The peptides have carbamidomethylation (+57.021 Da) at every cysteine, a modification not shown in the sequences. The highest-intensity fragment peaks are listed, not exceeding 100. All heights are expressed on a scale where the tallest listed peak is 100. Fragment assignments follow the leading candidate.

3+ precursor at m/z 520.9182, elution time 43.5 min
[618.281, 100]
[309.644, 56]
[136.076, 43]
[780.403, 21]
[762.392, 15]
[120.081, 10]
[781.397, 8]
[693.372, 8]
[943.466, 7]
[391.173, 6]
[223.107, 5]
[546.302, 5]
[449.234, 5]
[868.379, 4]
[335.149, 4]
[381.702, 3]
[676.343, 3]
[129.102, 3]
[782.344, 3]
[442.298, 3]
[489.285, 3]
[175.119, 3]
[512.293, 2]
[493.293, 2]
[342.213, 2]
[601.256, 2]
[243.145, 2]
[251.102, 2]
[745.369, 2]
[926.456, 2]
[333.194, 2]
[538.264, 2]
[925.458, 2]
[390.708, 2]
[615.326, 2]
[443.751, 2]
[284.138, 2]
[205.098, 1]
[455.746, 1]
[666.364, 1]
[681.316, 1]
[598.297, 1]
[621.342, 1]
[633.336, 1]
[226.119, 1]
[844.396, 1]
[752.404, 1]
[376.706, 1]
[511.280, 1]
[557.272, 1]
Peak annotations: 175.119 (y1 +R) | 335.149 (y2 +C) | 618.281 (y4 +PW) | 309.644 (y4^2+) | 391.173 (y5^2+ +Y) | 868.379 (y6 +S) | 243.145 (b2 +NK) | 342.213 (b3 +V) | 489.285 (b4 +F) | 546.302 (b5 +G) | 693.372 (b6 +F) | 780.403 (b7 +S) | 390.708 (b7^2+) | 943.466 (b8 +Y) | 601.256 (y4-NH3) | 226.119 (b2-NH3) | 676.343 (b6-NH3) | 762.392 (b7-H2O) | 381.702 (b7-H2O^2+) | 925.458 (b8-H2O) | 752.404 (a7) | 205.098 (internal FG) | 223.107 (internal SY-CO) | 251.102 (internal SY) | 284.138 (internal PW) | 120.081 (Imm-F) | 136.076 (Imm-Y) | 926.456 (b8-H2O 13C)
Proposed peptide: NKVFGFSYPWCR (99%)
Formula: C74H101N19O17S
Precursor mass error: -1.0 ppm
Explained intensity: 87%
Backbone bonds with an ion: 9 of 11
Order taken from the database: N1-K2, P9-W10

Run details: The sample: run type: standard. Note that fragmentation was by HCD. No biological sample was used; the peptides were synthesised.